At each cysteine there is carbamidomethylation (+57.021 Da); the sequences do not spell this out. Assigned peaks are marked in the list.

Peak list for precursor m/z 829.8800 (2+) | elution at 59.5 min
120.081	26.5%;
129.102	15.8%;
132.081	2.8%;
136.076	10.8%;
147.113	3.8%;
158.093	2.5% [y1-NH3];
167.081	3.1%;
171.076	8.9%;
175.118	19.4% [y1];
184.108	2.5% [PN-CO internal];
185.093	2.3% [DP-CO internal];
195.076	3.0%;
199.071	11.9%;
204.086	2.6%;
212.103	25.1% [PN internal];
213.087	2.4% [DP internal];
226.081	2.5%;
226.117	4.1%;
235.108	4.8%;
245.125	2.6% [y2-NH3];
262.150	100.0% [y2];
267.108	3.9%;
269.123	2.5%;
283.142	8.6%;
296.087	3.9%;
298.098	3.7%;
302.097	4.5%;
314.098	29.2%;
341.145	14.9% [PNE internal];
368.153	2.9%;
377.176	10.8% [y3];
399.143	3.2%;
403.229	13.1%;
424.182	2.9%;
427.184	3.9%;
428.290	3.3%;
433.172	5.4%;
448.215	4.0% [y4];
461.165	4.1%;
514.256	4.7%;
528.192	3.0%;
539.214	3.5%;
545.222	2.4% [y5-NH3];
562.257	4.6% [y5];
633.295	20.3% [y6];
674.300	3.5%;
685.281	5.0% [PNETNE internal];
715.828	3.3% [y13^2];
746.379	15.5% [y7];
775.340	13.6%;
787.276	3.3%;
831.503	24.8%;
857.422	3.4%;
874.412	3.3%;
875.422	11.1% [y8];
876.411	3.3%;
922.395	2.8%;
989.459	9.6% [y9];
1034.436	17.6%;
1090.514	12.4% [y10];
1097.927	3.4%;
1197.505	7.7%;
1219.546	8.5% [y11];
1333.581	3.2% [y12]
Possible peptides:
  LDPNETNEIANAN[Deamidated]SR [very strong]
Mods: deamidation on N13 | Theoretical neutral mass: 1657.7544 Da | Mass error: -5.4 ppm | Matched intensity: 49% | Backbone bonds with an ion: 13 of 14 | From protein: Large ribosomal subunit protein eL19 (RPL19, P84098) | Protein's organism: Homo sapiens | Residues the ladder does not order: L1-D2

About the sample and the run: The analysed material came from Homo sapiens. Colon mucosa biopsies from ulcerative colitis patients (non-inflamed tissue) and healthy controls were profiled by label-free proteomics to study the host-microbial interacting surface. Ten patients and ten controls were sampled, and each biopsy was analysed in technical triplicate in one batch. Fragmentation method: HCD.